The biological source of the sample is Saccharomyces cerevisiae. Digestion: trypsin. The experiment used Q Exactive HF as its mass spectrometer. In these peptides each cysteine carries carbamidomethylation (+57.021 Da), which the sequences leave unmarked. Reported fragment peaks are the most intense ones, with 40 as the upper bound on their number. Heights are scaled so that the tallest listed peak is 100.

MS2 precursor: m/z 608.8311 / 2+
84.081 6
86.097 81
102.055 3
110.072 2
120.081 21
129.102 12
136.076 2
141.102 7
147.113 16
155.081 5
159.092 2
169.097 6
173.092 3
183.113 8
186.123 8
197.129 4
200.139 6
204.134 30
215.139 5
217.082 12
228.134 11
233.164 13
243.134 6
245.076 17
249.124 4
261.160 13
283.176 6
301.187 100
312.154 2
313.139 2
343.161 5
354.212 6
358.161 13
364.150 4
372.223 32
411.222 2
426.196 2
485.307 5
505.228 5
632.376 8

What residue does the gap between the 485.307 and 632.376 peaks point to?
The residue mass of phenylalanine (F) is 147.068, which matches the gap of 147.069.

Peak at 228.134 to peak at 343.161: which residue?
Measured gap 115.027 versus residue mass 115.027: a match to aspartate (D).

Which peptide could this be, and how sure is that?
GGLDELFIAPGK - near certain

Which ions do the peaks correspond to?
[(147.113, "y1"), (204.134, "y2"), (301.187, "y3"), (372.223, "y4"), (485.307, "y5"), (632.376, "y6"), (228.134, "b3"), (343.161, "b4"), (129.102, "y1-H2O"), (186.123, "y2-H2O"), (283.176, "y3-H2O"), (354.212, "y4-H2O"), (200.139, "a3"), (141.102, "internal AP-CO"), (155.081, "internal PG"), (169.097, "internal AP"), (215.139, "internal EL-CO"), (217.082, "internal DE-CO"), (233.164, "internal LF-CO"), (243.134, "internal EL"), (245.076, "internal DE"), (261.160, "internal LF"), (358.161, "internal LDE"), (505.228, "internal DELF"), (84.081, "imm(K-NH3)"), (86.097, "imm(L/I)"), (102.055, "imm(E)"), (120.081, "imm(F)")]

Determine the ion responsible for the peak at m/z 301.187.
The signal at m/z 301.187 is annotated y3: the last 3 residues (PGK), charge 1+.

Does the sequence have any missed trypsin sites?
No site was missed.

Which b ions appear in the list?
b3 and b4.